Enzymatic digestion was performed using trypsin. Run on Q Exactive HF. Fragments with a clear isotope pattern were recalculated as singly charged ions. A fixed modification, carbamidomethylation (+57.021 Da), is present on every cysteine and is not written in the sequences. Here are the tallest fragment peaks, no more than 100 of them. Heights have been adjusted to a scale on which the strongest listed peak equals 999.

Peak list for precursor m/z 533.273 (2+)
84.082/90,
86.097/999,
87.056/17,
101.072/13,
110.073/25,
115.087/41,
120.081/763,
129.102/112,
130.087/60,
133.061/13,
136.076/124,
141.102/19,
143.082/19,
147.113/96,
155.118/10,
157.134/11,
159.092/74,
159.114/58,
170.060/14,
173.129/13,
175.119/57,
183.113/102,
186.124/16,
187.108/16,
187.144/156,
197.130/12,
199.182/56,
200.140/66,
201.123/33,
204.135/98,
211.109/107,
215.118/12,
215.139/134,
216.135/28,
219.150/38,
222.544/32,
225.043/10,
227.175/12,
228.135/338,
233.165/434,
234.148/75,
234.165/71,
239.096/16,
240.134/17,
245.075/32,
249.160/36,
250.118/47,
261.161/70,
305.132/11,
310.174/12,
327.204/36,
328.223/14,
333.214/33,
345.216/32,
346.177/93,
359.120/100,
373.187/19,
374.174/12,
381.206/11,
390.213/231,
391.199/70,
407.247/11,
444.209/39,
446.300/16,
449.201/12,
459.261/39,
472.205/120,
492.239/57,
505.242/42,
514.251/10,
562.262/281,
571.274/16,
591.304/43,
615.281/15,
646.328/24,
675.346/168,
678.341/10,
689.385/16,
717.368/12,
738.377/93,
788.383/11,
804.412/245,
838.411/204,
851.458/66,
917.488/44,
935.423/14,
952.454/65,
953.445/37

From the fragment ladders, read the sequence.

Given a precursor m/z of 533.273 and a charge of 2+, the neutral mass equals 1064.531 Da.

With water plus a proton (19.018) as the starting point, the y ladder from the C-terminus reads:
y1 147.113: +128.095 = K
y2 204.135: +57.022 = G
y3 390.213: +186.078 = W
y4 505.242: +115.029 = D
y5 562.262: +57.020 = G
y6 675.346: +113.084 = L/I
y7 838.411: +163.065 = Y
y8 952.454: +114.043 = N
What is left from the last y ion to MH+: 113.08 = L/I

With a proton (1.007) as the starting point, the b ladder from the N-terminus reads:
b2 228.135: +227.128 = possibly A + R, or L/I + N, or Q + V
b3 391.199: +163.064 = Y

Peptide match INYLGDWGK; calc. mass 1064.529 Da. The mass differences alone cannot distinguish L from I.

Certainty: 99%
Fragment ions:
86.10	imm L/I
228.14	b2
562.26	y5
390.21	y3
838.41	y7
675.35	y6
136.08	imm Y
129.10	y1-H2O
211.11	b2-NH3
204.14	y2
147.11	y1
84.08	imm K-NH3
159.09	imm W
391.20	b3
200.14	a2
952.45	y8
130.09	y1-NH3
505.24	y4
373.19	b3-H2O
87.06	imm N
187.11	y2-NH3
186.12	y2-H2O
935.42	y8-NH3
449.20	internal-YLGD
374.17	b3-NH3